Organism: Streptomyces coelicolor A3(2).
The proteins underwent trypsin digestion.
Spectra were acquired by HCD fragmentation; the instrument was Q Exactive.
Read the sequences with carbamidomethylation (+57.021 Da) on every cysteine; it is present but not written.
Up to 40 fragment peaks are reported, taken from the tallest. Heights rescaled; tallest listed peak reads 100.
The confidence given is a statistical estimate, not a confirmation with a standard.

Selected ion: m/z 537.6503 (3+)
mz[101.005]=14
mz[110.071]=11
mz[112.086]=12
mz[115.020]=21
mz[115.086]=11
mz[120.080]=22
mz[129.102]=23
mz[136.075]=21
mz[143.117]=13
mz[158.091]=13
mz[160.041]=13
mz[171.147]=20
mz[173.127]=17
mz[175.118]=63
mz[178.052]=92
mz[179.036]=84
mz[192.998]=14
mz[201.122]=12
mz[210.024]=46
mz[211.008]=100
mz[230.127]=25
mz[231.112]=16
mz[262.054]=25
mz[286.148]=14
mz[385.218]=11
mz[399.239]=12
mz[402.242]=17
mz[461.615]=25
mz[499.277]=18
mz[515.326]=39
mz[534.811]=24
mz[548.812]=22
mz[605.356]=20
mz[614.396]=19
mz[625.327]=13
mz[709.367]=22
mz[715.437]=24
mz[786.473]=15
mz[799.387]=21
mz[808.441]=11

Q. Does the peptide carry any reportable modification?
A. None to report.

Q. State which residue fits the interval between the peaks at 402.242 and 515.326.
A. For a gap of 113.084, the match is leucine or isoleucine (L/I), with residue mass 113.084.

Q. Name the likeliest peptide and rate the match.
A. LDRGRGAVATVLVQR
Match confidence: very high, 99%

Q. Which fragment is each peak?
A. 112.086 -> immonium R-NH3, 158.091 -> y1-NH3+, 175.118 -> y1+, 201.122 -> a2+, 286.148 -> y2-NH3+, 385.218 -> b3+, 402.242 -> y3+, 461.615 -> y13+++, 499.277 -> b10++, 515.326 -> y4+, 548.812 -> b11++, 605.356 -> b12++, 614.396 -> y5+, 709.367 -> b7-NH3+, 715.437 -> y6+, 786.473 -> y7+, 808.441 -> b8-NH3+